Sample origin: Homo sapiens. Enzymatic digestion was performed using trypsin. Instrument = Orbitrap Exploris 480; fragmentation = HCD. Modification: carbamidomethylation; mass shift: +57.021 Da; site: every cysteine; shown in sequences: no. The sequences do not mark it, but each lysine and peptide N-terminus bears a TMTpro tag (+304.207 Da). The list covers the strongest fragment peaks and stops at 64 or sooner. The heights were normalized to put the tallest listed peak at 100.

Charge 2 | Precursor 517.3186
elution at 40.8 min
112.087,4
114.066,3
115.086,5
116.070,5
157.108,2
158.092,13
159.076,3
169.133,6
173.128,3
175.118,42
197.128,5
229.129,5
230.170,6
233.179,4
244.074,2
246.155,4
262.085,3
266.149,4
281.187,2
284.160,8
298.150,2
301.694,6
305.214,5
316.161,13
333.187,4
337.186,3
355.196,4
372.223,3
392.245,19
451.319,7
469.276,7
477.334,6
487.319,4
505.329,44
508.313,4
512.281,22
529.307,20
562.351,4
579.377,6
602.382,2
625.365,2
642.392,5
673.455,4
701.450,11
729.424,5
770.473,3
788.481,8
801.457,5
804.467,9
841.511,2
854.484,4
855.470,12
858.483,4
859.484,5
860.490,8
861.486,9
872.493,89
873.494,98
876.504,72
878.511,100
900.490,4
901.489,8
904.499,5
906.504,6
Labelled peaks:
mz,ion
175.118,y1
246.155,y2
333.187,y3
529.307,y5
642.392,y6
392.245,b1
505.329,b2
602.382,b3
701.450,b4
788.481,b5
157.108,y1-H2O
158.092,y1-NH3
229.129,y2-NH3
316.161,y3-NH3
512.281,y5-NH3
625.365,y6-NH3
487.319,b2-H2O
770.473,b5-H2O
841.511,b6-H2O
477.334,a2
673.455,a4
508.313,precursor-H2O++
266.149,internal-PVS-H2O
284.160,internal-PVS
355.196,internal-PVSA
112.087,immonium R-NH3
305.214,intact tag
Proposed peptide: SIPVSAR
Confidence: 0.99
Modified residues: only the fixed ones; Mass error: -2.5 ppm; Matched intensity: 33%; Cleavages seen: 6 of 6; Source protein: Tenascin (TNC, P24821); Protein positions: 701-707; Protein's organism: Homo sapiens; Observed mass: 1032.623 Da; Order not shown by the fragments: none